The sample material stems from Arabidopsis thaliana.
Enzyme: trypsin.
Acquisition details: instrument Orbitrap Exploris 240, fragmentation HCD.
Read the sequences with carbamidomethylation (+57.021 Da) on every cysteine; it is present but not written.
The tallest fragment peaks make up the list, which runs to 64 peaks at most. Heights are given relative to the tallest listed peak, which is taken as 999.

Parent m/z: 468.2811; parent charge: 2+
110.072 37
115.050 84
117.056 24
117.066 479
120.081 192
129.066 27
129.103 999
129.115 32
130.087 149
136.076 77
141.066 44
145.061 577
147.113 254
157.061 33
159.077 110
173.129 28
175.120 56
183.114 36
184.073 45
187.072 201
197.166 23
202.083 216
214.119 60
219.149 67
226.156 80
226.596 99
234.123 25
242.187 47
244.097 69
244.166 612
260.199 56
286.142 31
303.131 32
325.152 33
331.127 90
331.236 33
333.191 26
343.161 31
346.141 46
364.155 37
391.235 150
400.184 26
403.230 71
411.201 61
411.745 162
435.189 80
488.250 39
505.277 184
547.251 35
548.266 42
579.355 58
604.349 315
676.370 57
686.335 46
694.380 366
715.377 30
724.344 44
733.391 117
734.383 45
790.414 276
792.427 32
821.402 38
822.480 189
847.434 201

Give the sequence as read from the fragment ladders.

The precursor is at m/z 468.2811, its charge is 2+, and its neutral mass is 934.548 Da.

y ions: C-terminus first, starting mass water plus a proton (19.018):
y1 147.113: +128.095 = K
y2 260.199: +113.086 = L/I
y3 331.236: +71.037 = A
y5 579.355: +248.119 = a gap that fits F + T (order open)
y6 694.380: +115.025 = D
y7 822.480: +128.100 = K
Gap between the last y ion and the whole peptide (MH+): 113.07 = L/I

Reading the b ions from the N-terminus, with a proton (1.007) as the start:
b2 242.187: +241.180 = a gap that fits K + L/I (order open)
b? 676.370: +434.183 = a gap (residues unknown)
Delta (MH+ - H2O - last b): 241.17 = a gap that fits K + L/I (order open)

Putting the steps together: LKD{248.119}ALK. This is not a full sequence. L stands for leucine or isoleucine, which have the same mass.

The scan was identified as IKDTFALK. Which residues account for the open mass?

248.119 Da is TF, whose residues add up to 248.116.
Calculated mass 934.549 Da; observed 934.548 Da.

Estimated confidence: secure
Annotation:
120.081  immonium F
129.103  y1-18
130.087  y1-17
147.113  y1
242.187  b2
260.199  y2
331.236  y3
346.141  internal DTF-18
364.155  internal DTF
403.230  y7-17^2
411.745  y7^2
435.189  internal DTFA
579.355  y5
676.370  b6
694.380  y6
822.480  y7
Another precursor seems to contribute: SGGEVNFPK/2 at m/z 467.74, with b2 145.061, b3 202.083, y2 244.166, b4 331.127, y3 391.235, y4 505.277, y5 604.349, y6 733.391, y7 790.414, y8 847.434